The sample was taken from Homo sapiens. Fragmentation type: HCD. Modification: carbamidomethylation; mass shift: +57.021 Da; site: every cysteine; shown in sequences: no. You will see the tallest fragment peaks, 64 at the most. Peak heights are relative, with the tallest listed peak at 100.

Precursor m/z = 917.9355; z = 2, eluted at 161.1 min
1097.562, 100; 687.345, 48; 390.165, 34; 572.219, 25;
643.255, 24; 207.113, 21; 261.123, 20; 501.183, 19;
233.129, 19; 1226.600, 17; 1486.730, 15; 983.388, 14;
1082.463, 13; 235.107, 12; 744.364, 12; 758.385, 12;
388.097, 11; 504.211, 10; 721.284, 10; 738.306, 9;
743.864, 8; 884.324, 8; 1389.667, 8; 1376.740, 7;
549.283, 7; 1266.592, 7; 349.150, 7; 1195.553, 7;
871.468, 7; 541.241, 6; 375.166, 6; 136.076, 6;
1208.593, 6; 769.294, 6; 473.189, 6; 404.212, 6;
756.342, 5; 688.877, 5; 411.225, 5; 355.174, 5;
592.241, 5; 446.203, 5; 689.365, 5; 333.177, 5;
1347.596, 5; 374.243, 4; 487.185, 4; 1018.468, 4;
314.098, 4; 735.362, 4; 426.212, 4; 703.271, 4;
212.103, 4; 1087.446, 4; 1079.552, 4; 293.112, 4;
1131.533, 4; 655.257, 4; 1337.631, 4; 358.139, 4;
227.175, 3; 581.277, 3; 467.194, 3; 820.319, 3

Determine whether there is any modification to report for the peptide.
Modifications to report: none.

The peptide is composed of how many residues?
It has 16 residues.

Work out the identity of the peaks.
333.18 y3 +ADK | 404.21 y4 +A | 687.35 y6 +PW | 758.39 y7 +A | 871.47 y8 +L | 1097.56 y10 +PE | 549.28 y10^2 | 1226.60 y11 +E | 1389.67 y12 +Y | 1486.73 y13 +P | 743.86 y13^2 | 235.11 b2 +SF | 349.15 b3 +N | 446.20 b4 +P | 738.31 b6 +YE | 1079.55 y10-H2O | 1208.59 y11-H2O | 735.36 y13-NH3^2 | 592.24 b5-NH3 | 721.28 b6-NH3 | 207.11 a2 | 212.10 internal NP | 233.13 internal PY-CO | 261.12 internal PY | 293.11 internal YE | 355.17 internal APW | 375.17 internal NPY | 390.17 internal PYE | 411.23 internal PELA | 426.21 internal APWA | 504.21 internal NPYE | 541.24 internal PWAAD | 136.08 immonium Y | 744.36 y13^2 13C

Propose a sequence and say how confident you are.
SFNPYEPELAPWAADK
Estimated confidence: 99%
Other candidates: none close

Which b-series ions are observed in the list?
b2, b3, b4 and b6.

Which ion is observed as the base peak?
Assignment for m/z 1097.562: y10, i.e. the last 10 residues (PELAPWAADK), charge 1+.